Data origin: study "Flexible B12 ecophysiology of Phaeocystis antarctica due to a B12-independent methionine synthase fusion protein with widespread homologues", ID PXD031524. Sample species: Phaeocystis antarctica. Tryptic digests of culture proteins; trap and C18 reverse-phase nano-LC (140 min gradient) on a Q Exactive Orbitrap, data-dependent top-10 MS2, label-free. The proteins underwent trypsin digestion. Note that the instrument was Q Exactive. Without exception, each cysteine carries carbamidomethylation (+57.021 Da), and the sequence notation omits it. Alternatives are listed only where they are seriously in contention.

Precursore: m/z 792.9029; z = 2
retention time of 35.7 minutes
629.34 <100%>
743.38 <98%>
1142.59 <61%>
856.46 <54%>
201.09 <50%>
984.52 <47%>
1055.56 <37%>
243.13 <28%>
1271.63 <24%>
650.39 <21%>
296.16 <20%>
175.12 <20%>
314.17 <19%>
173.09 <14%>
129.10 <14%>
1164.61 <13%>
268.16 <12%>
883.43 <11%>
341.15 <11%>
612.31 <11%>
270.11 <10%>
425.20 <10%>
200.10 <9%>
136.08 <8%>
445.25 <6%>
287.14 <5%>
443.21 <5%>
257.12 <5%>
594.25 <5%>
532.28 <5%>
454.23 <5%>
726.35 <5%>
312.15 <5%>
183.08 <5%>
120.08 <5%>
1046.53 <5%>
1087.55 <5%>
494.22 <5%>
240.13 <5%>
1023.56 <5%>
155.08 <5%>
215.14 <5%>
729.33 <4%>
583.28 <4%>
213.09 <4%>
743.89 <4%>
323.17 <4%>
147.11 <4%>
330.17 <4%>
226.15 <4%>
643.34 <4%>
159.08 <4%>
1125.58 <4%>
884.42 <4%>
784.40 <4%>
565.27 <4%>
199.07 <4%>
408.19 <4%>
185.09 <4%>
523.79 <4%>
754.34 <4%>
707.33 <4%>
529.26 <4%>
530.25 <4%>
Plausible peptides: {"EALESAQINPSGNVR": "very high, 99%"}
Modified residues: none | Formula: C65H109N21O25 | Calculated mass: 1583.7903 Da | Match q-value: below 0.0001 | From protein: Ketosynthase family 3 (KS3) domain-containing protein (PANT1444_LOCUS21602, A0A7S0I5Z8) | Residues: 133-147 | Species: Phaeocystis antarctica | Observed mass: 1583.791 Da
Explained peaks: y1 +R (175.12), y4 +GNV (445.25), y5 +S (532.28), y6 +P (629.34), y7 +N (743.38), y8 +I (856.46), y9 +Q (984.52), y10 +A (1055.56), y11 +S (1142.59), y12 +E (1271.63), b2 +EA (201.09), b3 +L (314.17), b4 +E (443.21), b5 +S (530.25), b7 +AQ (729.33), y6-17 (612.31), y7-17 (726.35), b2-18 (183.08), b3-18 (296.16), b4-18 (425.20), b6-18 (583.28), a2 (173.09), prec-17(2+) (784.40), int. SA (159.08), int. PS (185.09), int. AQ (200.10), int. LE-28 (215.14), int. LE (243.13), int. SAQ (287.14), int. LES-18 (312.15), int. LES (330.17)